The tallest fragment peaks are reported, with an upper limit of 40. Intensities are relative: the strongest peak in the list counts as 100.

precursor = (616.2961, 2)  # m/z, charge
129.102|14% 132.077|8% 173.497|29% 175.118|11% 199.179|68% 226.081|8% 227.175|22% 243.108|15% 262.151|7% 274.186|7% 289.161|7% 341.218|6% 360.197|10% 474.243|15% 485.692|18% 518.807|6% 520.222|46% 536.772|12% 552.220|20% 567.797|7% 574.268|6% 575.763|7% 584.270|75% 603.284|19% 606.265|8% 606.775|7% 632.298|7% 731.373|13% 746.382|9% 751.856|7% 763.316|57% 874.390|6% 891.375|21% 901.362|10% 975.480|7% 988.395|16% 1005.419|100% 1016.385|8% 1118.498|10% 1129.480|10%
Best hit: IINQC[Carbamidomethyl]ENANR
Match confidence: near certain, 99%
Modified residues: carbamidomethylation on C5
Elemental formula: C48H82N18O18S
Calculated monoisotopic mass: 1230.5775 Da
Precursor mass error: +0.1 ppm
Matched intensity: 51%
Bonds covered: 9 of 9
From protein: HEAT repeat-containing protein 5A (Heatr5a, Q5PRF0)
Observed mass: 1230.578 Da
Assignments: 1005.42 [y8], 199.18 [a2], 763.32 [y6], 227.18 [b2], 891.38 [y7], 603.28 [y5], 988.40 [y8-NH3], 243.11 [internal-NQ], 474.24 [y4], 175.12 [y1], 360.20 [y3], 1118.50 [y9], 289.16 [y2], 341.22 [b3]

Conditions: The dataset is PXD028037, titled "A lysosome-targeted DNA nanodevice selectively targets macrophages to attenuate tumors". Sample source (organism): Mus musculus. The peptides result from digestion with trypsin. Instrument: Orbitrap Fusion Lumos (fragmentation by HCD).